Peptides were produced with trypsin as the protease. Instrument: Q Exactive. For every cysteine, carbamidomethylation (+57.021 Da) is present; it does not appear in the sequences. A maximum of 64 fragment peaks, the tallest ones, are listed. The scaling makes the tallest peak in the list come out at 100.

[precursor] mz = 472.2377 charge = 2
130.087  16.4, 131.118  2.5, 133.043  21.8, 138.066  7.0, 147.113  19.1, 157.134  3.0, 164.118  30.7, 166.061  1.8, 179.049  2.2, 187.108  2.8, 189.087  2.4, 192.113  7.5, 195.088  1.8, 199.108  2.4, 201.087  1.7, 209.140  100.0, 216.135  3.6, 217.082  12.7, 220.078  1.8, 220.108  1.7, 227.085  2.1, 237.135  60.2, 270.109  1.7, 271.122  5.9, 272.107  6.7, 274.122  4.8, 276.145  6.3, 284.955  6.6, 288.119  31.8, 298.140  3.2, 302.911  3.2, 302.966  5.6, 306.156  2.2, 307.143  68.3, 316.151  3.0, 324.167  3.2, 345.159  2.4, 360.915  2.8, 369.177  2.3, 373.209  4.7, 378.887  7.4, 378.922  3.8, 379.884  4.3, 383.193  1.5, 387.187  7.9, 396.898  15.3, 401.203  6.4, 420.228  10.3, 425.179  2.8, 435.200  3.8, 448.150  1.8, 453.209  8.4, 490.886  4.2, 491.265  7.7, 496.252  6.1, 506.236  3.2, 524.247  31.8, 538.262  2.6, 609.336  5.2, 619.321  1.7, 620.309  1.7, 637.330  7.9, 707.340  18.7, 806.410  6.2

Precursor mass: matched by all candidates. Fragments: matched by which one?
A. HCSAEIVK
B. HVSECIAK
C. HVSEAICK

C. The b and y ion matches total 2 for A, 8 for B and 12 for C.

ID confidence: 0.99
Fragment annotation:
  130.09 y_1-NH3
  133.04 imm(C(cam))
  147.11 y_1
  187.11 internal-VS
  189.09 internal-SE-CO
  201.09 internal-EA
  209.14 a_2
  217.08 internal-SE
  237.14 b_2
  270.11 internal-SEA-H2O
  274.12 internal-IC
  288.12 internal-SEA
  298.14 internal-VSE-H2O
  306.16 b_3-H2O
  307.14 y_2
  316.15 internal-VSE
  324.17 b_3
  345.16 internal-AIC
  387.19 internal-VSEA
  401.20 internal-SEAI
  420.23 y_3
  435.20 b_4-H2O
  453.21 b_4
  491.27 y_4
  496.25 a_5
  506.24 b_5-H2O
  524.25 b_5
  609.34 a_6
  619.32 b_6-H2O
  620.31 y_5
  637.33 b_6
  707.34 y_6
  806.41 y_7